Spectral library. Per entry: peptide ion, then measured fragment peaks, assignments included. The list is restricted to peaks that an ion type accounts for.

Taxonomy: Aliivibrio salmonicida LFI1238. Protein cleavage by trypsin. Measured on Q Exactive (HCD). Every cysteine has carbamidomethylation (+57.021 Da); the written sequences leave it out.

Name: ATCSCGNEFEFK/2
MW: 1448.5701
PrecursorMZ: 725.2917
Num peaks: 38
102.055 4 imm. E
120.081 17 imm. F
129.102 25 y1-H2O
130.086 17 y1-NH3
133.043 100 imm. C(cam)
145.097 39 a2
147.113 34 y1
155.082 10 b2-H2O
173.092 32 b2
218.059 3 int CG
220.075 19 int CS-CO
244.075 4 int TC-H2O
244.093 3 int NE
248.070 16 int CS
262.086 9 int TC
276.171 7 y2-H2O
277.118 6 int EF
294.181 49 y2
301.114 4 int GNE
315.112 32 b3-H2O
332.102 5 int CGN
333.123 5 b3
390.089 5 int CSC-H2O
405.213 12 y3-H2O
408.099 4 int CSC
423.224 11 y3
461.144 4 int CGNE
570.292 19 y4
630.245 3 y10-H2O++
639.250 6 y10++
699.334 8 y5
813.377 7 y6
870.399 28 y7
1013.400 3 y8-NH3
1030.431 20 y8
1100.442 3 y9-NH3
1117.462 28 y9
1277.492 8 y10
Confidence: 0.99